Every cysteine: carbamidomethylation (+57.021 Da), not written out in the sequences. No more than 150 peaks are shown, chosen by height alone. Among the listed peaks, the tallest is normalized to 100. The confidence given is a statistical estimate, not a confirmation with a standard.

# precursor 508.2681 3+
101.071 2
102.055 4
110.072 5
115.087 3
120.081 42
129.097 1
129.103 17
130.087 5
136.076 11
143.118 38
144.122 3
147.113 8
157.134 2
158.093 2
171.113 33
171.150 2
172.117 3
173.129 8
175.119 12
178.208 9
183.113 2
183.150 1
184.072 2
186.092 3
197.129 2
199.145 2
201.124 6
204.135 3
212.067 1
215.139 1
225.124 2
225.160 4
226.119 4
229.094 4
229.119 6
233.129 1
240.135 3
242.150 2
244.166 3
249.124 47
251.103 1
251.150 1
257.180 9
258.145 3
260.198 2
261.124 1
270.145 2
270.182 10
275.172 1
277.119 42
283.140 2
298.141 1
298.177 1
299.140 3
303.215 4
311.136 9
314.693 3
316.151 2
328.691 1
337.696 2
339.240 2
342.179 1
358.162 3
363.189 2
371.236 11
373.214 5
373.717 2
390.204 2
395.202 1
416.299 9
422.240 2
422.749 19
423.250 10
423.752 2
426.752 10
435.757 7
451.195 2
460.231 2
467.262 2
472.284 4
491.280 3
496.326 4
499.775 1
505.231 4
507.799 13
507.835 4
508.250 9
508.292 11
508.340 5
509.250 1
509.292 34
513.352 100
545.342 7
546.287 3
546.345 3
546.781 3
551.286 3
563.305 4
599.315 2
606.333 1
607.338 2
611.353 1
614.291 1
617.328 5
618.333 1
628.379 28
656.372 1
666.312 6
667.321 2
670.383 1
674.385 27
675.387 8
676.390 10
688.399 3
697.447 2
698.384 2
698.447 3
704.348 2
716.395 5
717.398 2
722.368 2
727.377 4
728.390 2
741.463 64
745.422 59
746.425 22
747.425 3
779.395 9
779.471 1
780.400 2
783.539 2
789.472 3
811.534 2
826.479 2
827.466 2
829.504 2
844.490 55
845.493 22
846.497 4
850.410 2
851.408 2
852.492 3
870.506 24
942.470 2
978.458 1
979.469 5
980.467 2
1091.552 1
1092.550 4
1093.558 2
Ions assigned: no ion series assigned
Best match: no confident match

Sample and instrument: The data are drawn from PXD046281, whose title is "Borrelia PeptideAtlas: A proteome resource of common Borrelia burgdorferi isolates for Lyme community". Species of origin: Borreliella burgdorferi. Experimental condition: run type: fraction series; strain: B31-5A4; extract: total proteome, high pH reversed-phase fractionation; fraction: fraction 14.